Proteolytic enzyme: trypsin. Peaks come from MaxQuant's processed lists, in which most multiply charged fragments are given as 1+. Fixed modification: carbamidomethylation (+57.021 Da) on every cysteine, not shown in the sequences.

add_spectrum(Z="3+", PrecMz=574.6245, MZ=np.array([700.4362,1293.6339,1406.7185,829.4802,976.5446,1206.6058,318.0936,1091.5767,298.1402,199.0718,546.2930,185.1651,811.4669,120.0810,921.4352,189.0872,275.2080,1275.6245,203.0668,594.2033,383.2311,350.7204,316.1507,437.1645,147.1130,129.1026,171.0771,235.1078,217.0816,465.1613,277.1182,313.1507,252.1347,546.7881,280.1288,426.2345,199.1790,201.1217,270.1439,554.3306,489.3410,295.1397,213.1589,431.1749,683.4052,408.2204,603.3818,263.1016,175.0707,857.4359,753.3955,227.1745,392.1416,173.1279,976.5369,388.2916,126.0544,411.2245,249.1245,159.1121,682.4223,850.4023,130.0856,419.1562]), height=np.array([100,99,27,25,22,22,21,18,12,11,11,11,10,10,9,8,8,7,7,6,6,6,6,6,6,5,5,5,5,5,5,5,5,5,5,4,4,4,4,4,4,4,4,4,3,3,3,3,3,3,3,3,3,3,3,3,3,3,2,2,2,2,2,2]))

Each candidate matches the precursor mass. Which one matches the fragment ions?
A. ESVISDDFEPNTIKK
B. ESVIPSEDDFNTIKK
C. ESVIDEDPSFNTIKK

Candidate A, ESVISDDFEPNTIKK.

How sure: 0.99
Annotated peaks: 147.1130 is y1; 275.2080 is y2; 388.2916 is y3; 489.3410 is y4; 603.3818 is y5; 700.4362 is y6; 350.7204 is y6++; 829.4802 is y7; 976.5446 is y8; 1091.5767 is y9; 546.2930 is y9++; 1206.6058 is y10; 1293.6339 is y11; 1406.7185 is y12; 753.3955 is y13++; 217.0816 is b2; 316.1507 is b3; 129.1026 is y1-H2O; 130.0856 is y1-NH3; 682.4223 is y6-H2O; 683.4052 is y6-NH3; 811.4669 is y7-H2O; 1275.6245 is y11-H2O; 199.0718 is b2-H2O; 298.1402 is b3-H2O; 411.2245 is b4-H2O; 189.0872 is a2; 173.1279 is internal IS-CO; 175.0707 is internal SD-CO; 185.1651 is internal VI-CO; 201.1217 is internal IS; 203.0668 is internal SD; 213.1589 is internal VI; 235.1078 is internal DF-CO; 249.1245 is internal FE-CO; 263.1016 is internal DF; 277.1182 is internal FE; 295.1397 is internal PNT-H2O; 313.1507 is internal PNT; 318.0936 is internal SDD; 426.2345 is internal PNTI; 431.1749 is internal ISDD; 465.1613 is internal SDDF; 554.3306 is internal PNTIK; 120.0810 is imm(F)